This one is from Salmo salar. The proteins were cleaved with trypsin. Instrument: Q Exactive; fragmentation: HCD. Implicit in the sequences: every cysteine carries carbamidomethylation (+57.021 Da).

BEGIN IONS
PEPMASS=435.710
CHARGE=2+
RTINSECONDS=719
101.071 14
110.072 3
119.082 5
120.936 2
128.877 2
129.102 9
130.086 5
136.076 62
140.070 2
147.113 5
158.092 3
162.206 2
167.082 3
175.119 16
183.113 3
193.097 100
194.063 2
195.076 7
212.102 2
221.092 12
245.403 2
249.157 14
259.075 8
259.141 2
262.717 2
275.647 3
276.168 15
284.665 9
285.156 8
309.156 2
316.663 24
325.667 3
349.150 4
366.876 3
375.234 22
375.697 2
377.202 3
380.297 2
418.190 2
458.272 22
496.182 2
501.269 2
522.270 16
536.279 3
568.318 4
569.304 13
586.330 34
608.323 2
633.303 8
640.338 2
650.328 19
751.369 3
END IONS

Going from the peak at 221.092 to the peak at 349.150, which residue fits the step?
A residue mass of 128.059, that of glutamine (Q), matches the observed gap of 128.058.

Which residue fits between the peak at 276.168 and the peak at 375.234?
For a gap of 99.066, the match is valine (V), with residue mass 99.068.

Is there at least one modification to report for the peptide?
Yes, modified as follows: oxidation on M4.

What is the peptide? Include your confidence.
- GYQM[+15.9949]VTR | 99%

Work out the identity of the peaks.
  101.071 imm(Q)
  136.076 imm(Y)
  158.092 y1-NH3
  175.119 y1
  193.097 a2
  221.092 b2
  259.141 y2-NH3
  276.168 y2
  316.663 y5-H2O(2+)
  325.667 y5(2+)
  349.150 b3
  375.234 y3
  458.272 y4-CH4SO
  496.182 b4
  522.270 y4
  586.330 y5-CH4SO
  633.303 y5-NH3
  650.328 y5

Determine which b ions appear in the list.
b2, b3 and b4.

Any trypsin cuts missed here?
None present.

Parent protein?
Complement factor H (LOC106595673, A0ABM3CBC1), residues 119 to 125.